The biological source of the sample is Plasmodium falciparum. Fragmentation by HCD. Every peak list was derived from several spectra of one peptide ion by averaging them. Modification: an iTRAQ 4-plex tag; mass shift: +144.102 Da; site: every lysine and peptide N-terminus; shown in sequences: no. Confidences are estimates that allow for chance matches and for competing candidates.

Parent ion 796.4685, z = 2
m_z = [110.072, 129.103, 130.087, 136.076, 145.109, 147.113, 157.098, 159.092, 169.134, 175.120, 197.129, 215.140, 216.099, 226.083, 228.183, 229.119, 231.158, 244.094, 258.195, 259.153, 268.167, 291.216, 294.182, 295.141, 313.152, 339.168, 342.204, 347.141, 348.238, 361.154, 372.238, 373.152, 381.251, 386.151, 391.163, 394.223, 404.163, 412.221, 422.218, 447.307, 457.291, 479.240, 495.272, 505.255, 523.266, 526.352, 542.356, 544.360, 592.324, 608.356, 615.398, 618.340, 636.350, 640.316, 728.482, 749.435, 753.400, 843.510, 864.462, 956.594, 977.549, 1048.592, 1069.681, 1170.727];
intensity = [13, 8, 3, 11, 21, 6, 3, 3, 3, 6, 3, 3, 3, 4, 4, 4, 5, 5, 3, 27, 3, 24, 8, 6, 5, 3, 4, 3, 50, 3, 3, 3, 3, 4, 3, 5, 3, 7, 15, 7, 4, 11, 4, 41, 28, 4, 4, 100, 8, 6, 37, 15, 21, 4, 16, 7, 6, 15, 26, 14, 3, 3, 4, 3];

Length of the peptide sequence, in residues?
Number of residues: 12.

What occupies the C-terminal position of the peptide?
Lysine, i.e. K.

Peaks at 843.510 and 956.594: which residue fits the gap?
The gap equals 113.084 and corresponds to leucine or isoleucine (L/I), which has a residue mass of 113.084.

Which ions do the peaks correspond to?
291.216 y1; 348.238 y2; 447.307 y3; 544.360 y4; 615.398 y5; 728.482 y6; 843.510 y7; 956.594 y8; 1069.681 y9; 1170.727 y10; 259.153 b1; 422.218 b2; 523.266 b3; 636.350 b4; 749.435 b5; 864.462 b6; 977.549 b7; 1048.592 b8; 526.352 y4-H2O; 505.255 b3-H2O; 618.340 b4-H2O; 231.158 a1; 394.223 a2; 495.272 a3; 608.356 a4; 129.103 int. VG-CO; 157.098 int. VG; 169.134 int. PV-CO; 197.129 int. PV; 215.140 int. TI; 229.119 int. ID; 268.167 int. APV; 342.204 int. IID; 381.251 int. IAPV; 136.076 imm. Y; 145.109 cleaved tag

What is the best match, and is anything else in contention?
#1 NYTIIDIAPVGK | very high

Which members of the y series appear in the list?
y1, y2, y3, y4, y5, y6, y7, y8, y9 and y10.

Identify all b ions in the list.
b1, b2, b3, b4, b5, b6, b7 and b8.

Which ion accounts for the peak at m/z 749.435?
m/z 749.435 = b5; the first 5 residues (NYTII), charge 1+.